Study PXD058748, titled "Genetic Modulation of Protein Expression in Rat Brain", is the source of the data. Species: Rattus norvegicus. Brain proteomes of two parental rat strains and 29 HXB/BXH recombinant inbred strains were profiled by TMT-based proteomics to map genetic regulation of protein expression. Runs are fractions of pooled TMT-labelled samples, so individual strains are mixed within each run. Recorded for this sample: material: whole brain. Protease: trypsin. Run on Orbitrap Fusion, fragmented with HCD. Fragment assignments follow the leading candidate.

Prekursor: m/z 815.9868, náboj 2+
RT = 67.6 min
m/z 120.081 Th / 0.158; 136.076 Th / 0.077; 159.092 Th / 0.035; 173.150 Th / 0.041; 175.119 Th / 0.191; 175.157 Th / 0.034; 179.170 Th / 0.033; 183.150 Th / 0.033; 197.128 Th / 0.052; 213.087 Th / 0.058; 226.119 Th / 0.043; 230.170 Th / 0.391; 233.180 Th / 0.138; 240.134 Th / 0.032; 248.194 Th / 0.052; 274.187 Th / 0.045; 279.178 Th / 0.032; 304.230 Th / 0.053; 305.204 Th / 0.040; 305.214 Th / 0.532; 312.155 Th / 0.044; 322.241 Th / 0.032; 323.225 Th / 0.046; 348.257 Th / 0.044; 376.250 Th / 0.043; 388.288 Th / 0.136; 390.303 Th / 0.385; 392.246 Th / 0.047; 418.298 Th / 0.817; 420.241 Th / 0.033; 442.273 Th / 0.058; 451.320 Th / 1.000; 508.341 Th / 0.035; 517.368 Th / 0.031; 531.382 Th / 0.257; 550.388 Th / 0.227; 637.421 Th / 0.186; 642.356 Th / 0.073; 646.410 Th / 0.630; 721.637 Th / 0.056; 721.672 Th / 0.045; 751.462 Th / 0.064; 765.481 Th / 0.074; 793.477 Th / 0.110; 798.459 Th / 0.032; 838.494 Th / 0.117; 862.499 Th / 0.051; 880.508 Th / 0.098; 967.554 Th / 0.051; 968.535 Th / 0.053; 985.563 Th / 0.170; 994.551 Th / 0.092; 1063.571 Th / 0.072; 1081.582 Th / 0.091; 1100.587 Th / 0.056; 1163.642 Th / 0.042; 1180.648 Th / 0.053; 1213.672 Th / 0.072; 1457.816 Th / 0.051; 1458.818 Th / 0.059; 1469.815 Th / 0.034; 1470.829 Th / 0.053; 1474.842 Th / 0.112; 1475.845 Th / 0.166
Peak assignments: 451.320 (y1 +K[TMTpro]); 550.388 (y2 +V); 637.421 (y3 +S); 751.462 (y4 +N); 838.494 (y5 +S); 985.563 (y6 +F); 1100.587 (y7 +D); 1213.672 (y8 +L); 418.298 (b1 +[TMTpro]-L); 531.382 (b2 +L); 646.410 (b3 +D); 793.477 (b4 +F); 880.508 (b5 +S); 994.551 (b6 +N); 1081.582 (b7 +S); 1180.648 (b8 +V); 967.554 (y6-H2O); 968.535 (y6-NH3); 862.499 (b5-H2O); 1063.571 (b7-H2O); 390.303 (a1); 765.481 (a4); 120.081 (immonium F); 305.214 (intact tag)
Match: [TMTpro]-LLDFSNSVK[TMTpro]
Posterior probability: 99%
Lower-ranked matches: n/a
Calculated mass: 1629.9587 Da
Bond coverage: 8 of 8
Organism: Rattus norvegicus
Order taken from the database: none